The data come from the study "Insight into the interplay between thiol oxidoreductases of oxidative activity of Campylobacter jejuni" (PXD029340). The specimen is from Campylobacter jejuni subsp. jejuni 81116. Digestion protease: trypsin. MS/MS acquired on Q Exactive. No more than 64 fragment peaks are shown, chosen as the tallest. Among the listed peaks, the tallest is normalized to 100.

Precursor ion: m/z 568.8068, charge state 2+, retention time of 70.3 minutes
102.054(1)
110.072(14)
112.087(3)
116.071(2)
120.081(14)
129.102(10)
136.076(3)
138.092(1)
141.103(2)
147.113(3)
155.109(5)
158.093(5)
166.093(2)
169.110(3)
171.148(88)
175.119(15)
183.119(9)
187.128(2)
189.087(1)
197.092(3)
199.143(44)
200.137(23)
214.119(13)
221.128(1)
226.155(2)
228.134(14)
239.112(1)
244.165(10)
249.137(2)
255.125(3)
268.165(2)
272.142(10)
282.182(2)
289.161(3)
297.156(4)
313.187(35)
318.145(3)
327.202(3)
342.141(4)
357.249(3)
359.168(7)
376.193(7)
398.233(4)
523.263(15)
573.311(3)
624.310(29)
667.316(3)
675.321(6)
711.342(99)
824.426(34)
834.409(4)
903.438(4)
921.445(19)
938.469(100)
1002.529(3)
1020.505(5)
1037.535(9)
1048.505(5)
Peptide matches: {"VVNLSTFSNR": "near certain, 99%"}
Mods: none
Chemical formula: C49H81N15O16
Precursor mass error: +0.4 ppm
Matched intensity: 78%
Protein match: Periplasmic nitrate reductase (napA, A8FLJ3)
Order taken from the database: none
Marked peaks: y1 (175.119), y2 (289.161), y3 (376.193), y4 (523.263), y5 (624.310), y6 (711.342), y7 (824.426), y8 (938.469), y9 (1037.535), b2 (199.143), b3 (313.187), y1-NH3 (158.093), y3-NH3 (359.168), y8-NH3 (921.445), y9-NH3 (1020.505), a2 (171.148), internal ST (189.087), internal VN (214.119), internal NL (228.134), internal VNL (327.202), R-NH3 immonium (112.087), F immonium (120.081)